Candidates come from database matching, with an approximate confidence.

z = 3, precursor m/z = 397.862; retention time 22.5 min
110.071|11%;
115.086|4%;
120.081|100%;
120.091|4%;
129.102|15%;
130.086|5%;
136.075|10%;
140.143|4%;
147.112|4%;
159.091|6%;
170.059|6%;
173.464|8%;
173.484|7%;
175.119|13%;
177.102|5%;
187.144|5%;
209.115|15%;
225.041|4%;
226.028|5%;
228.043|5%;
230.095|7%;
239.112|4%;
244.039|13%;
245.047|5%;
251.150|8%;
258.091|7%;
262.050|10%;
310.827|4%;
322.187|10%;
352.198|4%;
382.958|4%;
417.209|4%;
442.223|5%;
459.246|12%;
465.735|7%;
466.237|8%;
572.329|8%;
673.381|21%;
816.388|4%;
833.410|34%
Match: GGFPC[+57.0215]TLHFR, probability 0.99
Elemental formula: C54H78N16O13S
Matched intensity: 63%
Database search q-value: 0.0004
From protein: Tyrosine-protein phosphatase non-receptor type 3 (Ptpn3, A2ALK8)
Residues: 97-106
Taxon: Mus musculus
Ion assignments: 175.119 is y1, 322.187 is y2, 459.246 is y3, 572.329 is y4, 673.381 is y5, 833.410 is y6, 417.209 is y6 2+, 465.735 is y7 2+, 310.827 is y7 3+, 442.223 is y3-NH3, 816.388 is y6-NH3, 230.095 is internal-PC[+57.0215]-CO, 251.150 is internal-LH, 258.091 is internal-PC[+57.0215], 352.198 is internal-TLH, 110.071 is imm(H), 120.081 is imm(F)

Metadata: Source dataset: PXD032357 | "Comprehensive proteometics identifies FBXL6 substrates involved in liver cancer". The sample comes from Mus musculus. Sample details: material: liver tissue; health: normal tissue. Digestion of the proteins employed trypsin. Acquired on Orbitrap Fusion with HCD.